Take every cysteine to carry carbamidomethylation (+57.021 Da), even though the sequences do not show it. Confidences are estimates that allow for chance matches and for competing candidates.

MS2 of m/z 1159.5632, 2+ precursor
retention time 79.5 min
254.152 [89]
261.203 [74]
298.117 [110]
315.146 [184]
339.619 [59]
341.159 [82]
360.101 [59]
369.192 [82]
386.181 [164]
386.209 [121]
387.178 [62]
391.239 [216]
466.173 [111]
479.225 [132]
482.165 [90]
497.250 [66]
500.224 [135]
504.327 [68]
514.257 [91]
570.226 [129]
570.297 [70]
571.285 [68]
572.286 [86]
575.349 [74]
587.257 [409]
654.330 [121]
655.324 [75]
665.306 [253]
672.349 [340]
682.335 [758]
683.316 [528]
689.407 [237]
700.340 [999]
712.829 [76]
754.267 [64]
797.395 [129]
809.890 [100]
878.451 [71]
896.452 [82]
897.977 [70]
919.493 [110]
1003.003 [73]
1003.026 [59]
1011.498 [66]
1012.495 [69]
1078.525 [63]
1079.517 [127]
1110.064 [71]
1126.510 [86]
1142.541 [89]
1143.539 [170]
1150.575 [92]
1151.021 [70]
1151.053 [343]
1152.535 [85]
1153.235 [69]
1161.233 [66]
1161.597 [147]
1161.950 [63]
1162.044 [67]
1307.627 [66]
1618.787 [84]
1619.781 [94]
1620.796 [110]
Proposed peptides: {"WQANSLPVDDLCTENAIMLK": "99%"}
Calculated mass: 2317.1083 Da
Mass error: +1.5 ppm
Backbone bonds with an ion: 15 of 19
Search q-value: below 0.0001
Annotation:
b2-NH3	298.117
b2	315.146
b3	386.181
y3	391.239
b4	500.224
y4	504.327
b5-NH3	570.226
y5	575.349
b5	587.257
y11^2	654.330
a6	672.349
b6-H2O	682.335
b6-NH3	683.316
y6	689.407
b6	700.340
b7	797.395
y14^2	809.890
b8-H2O	878.451
b8	896.452
y8	919.493
b9	1011.498
b9+i	1012.495
y9	1079.517
b10	1126.510
precursor-H2O^2	1150.575
precursor-NH3^2	1151.053
y11	1307.627
y14	1618.787
y14+i	1619.781
y14+2i	1620.796

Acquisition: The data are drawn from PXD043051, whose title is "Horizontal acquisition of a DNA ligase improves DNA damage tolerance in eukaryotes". Origin (species): Adineta vaga. Sample details: material: whole animal soluble protein extract. Enzyme used for proteolysis: trypsin. Instrument: timsTOF Pro.